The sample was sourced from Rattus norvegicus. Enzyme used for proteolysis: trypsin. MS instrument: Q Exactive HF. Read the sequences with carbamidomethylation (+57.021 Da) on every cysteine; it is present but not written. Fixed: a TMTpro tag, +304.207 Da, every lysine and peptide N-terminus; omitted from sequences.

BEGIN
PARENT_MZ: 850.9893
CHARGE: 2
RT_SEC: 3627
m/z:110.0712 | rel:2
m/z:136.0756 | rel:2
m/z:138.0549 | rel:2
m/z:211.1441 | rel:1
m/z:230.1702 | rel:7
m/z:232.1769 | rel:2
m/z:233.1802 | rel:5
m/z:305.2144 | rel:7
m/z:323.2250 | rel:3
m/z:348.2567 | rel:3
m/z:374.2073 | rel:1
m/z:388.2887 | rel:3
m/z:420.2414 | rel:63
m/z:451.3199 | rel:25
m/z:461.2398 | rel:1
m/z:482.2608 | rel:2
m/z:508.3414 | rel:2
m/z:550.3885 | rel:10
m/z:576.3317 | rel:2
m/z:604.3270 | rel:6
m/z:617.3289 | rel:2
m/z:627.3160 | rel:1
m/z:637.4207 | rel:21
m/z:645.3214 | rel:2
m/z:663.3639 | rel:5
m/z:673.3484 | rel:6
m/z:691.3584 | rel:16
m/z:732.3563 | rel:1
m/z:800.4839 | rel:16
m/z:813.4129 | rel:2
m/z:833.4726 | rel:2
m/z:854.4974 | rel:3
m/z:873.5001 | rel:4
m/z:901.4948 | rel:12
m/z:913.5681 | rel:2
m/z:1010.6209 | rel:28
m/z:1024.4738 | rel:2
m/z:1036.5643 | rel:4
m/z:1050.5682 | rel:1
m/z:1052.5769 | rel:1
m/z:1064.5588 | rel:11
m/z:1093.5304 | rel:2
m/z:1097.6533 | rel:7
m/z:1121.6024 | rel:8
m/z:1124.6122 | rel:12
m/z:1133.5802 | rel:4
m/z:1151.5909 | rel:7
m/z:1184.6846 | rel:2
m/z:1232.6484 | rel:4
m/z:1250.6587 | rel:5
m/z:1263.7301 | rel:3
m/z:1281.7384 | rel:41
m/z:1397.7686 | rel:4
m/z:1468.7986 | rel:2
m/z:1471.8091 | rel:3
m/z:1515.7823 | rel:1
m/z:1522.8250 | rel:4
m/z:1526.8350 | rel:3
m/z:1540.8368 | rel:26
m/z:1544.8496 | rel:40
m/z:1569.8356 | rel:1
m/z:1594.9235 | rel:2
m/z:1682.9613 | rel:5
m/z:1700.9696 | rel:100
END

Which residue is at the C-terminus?
Lysine, written K.

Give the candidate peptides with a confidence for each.
DPSSPLYSVK
Confidence: 99%
Next best: -

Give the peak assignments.
136.08 is imm. Y | 211.14 is PL internal | 305.21 is intact tag | 374.21 is PLY internal | 420.24 is b1 | 451.32 is y1 | 461.24 is SPLY internal | 482.26 is PSSPL internal | 550.39 is y2 | 576.33 is a3 | 604.33 is b3 | 637.42 is y3 | 645.32 is PSSPLY internal | 663.36 is a4 | 673.35 is b4-H2O | 691.36 is b4 | 800.48 is y4 | 873.50 is a6 | 901.49 is b6 | 913.57 is y5 | 1010.62 is y6 | 1036.56 is a7 | 1064.56 is b7 | 1097.65 is y7 | 1133.58 is b8-H2O | 1151.59 is b8 | 1184.68 is y8 | 1232.65 is b9-H2O | 1250.66 is b9 | 1263.73 is y9-H2O | 1281.74 is y9 | 1700.97 is prec

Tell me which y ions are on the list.
y1, y2, y3, y4, y5, y6, y7, y8 and y9.

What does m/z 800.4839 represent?
At m/z 800.4839 the ion is y4, which denotes the last 4 residues (YSVK), charge 1+.

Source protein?
ATP-dependent RNA helicase DDX25 (Ddx25, Q9QY16), residues 88 to 97; the same sequence is also encoded elsewhere (other genes: 3).